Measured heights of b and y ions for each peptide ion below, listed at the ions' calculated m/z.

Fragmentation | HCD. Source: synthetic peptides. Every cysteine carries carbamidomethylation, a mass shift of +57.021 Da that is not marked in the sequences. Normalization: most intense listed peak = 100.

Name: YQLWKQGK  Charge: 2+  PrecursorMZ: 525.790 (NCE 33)
147.113	7.0 = y1
204.134	15.0 = y2
292.129	100.0 = b2
323.687	3.0 = y5^2
332.193	39.0 = y3
360.197	1.0 = b5^2
380.229	6.0 = y6^2
405.213	16.0 = b3
444.259	11.0 = y7^2
460.288	44.0 = y4
591.293	3.0 = b4
646.367	56.0 = y5
759.451	96.0 = y6
847.446	2.0 = b6
887.510	7.0 = y7
904.468	1.0 = b7

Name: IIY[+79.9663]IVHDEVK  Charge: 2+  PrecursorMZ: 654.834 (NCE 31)
147.113	63.0 = y1
227.175	30.0 = b2
246.181	24.0 = y2
470.205	50.0 = b3
490.251	16.0 = y4
532.247	7.0 = b8^2
541.750	30.0 = y8^2
583.289	16.0 = b4
598.292	74.0 = y9^2
627.310	36.0 = y5
726.378	22.0 = y6
839.462	26.0 = y7
934.443	6.0 = b7
1063.486	21.0 = b8
1082.492	100.0 = y8
1195.576	6.0 = y9

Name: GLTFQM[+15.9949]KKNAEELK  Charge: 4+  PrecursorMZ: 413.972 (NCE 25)
171.113	9.0 = b2
412.220	2.0 = y10^3
461.243	17.0 = y11^3
494.926	100.0 = y12^3
553.797	3.0 = y9^2
617.827	9.0 = y10^2
691.361	3.0 = y11^2

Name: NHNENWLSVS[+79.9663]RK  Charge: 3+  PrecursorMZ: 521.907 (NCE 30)
147.113	13.0 = y1
252.109	22.0 = b2
303.214	4.0 = y2
305.122	3.0 = b5^2
328.660	1.0 = y5^2
366.152	4.0 = b3
385.202	1.0 = y6^2
398.162	14.0 = b6^2
454.704	3.0 = b7^2
470.212	4.0 = y3
478.242	12.0 = y7^2
495.195	13.0 = b4
498.220	3.0 = b8^2
609.238	89.0 = b5
656.313	30.0 = y5
656.806	2.0 = y10^2
769.397	6.0 = y6
795.317	100.0 = b6
908.401	5.0 = b7

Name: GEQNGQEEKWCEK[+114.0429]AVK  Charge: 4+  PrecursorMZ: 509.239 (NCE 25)
147.113	39.0 = y1
159.113	5.0 = y3^2
187.071	77.0 = b2
246.181	9.0 = y2
315.130	11.0 = b3
317.218	17.0 = y3
424.718	16.0 = y6^2
429.173	8.0 = b4
474.234	14.0 = y10^3
516.921	5.0 = y11^3
517.758	8.0 = y7^2
535.928	13.0 = y12^3
559.356	16.0 = y4
573.942	26.0 = y13^3
581.805	20.0 = y8^2
616.628	83.0 = y14^3
646.327	50.0 = y9^2
688.399	18.0 = y5
710.848	100.0 = y10^2
774.877	12.0 = y11^2
803.388	28.0 = y12^2
848.429	15.0 = y6
860.410	6.0 = y13^2
1034.509	7.0 = y7